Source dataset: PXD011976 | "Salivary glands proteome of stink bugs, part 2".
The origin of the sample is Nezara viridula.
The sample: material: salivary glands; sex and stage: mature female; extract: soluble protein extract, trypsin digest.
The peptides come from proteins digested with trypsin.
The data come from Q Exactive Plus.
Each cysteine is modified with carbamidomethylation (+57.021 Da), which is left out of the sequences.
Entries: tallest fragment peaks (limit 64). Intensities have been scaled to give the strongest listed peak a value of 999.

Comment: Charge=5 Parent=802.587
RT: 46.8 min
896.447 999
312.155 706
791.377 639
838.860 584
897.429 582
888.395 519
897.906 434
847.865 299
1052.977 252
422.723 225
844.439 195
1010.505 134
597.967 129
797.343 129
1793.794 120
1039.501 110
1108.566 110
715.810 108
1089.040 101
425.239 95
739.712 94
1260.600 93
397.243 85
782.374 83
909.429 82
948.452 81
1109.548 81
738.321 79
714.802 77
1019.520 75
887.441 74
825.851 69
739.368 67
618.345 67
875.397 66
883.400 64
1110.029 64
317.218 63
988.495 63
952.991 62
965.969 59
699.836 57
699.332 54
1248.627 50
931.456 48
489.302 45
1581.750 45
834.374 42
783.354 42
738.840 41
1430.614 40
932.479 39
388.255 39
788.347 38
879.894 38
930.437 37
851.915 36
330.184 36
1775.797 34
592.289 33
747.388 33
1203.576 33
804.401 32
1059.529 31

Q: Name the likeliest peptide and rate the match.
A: TFGDGVVHMSHFDYTVPVDIPLPSHGSGAGSPEETAIGK, probability 0.99

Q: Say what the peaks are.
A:
317.218 → y3
388.255 → y4
489.302 → y5
618.345 → y6
747.388 → y7
844.439 → y8
422.723 → y8++
988.495 → y10
1059.529 → y11
1203.576 → y13
1260.600 → y14
699.332 → y15++
1581.750 → y17
791.377 → y17++
896.447 → y19++
597.967 → y19+++
952.991 → y20++
1010.505 → y21++
1108.566 → y23++
1430.614 → b13
715.810 → b13++
797.343 → b14++
847.865 → b15++
1793.794 → b16
1052.977 → b19++
782.374 → y17-H2O++
887.441 → y19-H2O++
838.860 → b15-H2O++
1775.797 → b16-H2O
888.395 → b16-H2O++
312.155 → int. PVD
397.243 → int. TVPV
425.239 → int. PVDI
699.836 → y15++ isotope

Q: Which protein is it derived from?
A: Acetyl-CoA hydrolase (NEZAVI_LOCUS13281, A0A9P0HMW4), residues 208 to 246.